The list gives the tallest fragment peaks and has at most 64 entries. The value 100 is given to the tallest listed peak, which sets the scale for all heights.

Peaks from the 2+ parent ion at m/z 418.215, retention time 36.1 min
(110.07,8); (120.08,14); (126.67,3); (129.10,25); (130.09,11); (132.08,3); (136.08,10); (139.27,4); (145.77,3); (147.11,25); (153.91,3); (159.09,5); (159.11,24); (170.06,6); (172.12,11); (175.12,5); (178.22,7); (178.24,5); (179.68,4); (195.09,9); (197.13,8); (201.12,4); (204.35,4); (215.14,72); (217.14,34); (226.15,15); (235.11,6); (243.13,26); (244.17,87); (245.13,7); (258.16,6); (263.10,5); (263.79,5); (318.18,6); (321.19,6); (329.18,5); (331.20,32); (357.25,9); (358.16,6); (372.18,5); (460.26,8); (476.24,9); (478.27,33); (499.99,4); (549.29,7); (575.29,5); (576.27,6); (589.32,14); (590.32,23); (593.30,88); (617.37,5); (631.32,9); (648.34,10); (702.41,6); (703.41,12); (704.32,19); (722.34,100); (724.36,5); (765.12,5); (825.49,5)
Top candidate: LEDFSPK
Estimated probability: 99%
Chemical formula: C38H58N8O13; Calculated monoisotopic mass: 834.4123 Da; Explained intensity: 62%; Backbone bonds with an ion: 6 of 6; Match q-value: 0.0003; Precursor neutral mass: 834.415 Da; Stretches of unproven order: none
Assigned peaks: immonium F = 120.08, y1-H2O = 129.10, y1-NH3 = 130.09, y1 = 147.11, a2 = 215.14, y2-H2O = 226.15, internal FS = 235.11, b2 = 243.13, y2 = 244.17, internal DF = 263.10, y3 = 331.20, b3 = 358.16, y4-H2O = 460.26, y4 = 478.27, y5-H2O = 575.29, y5-NH3 = 576.27, y5 = 593.30, y6 = 722.34

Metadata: The proteins underwent trypsin digestion. The measurements used Orbitrap Fusion Lumos as the mass spectrometer and HCD for fragmentation.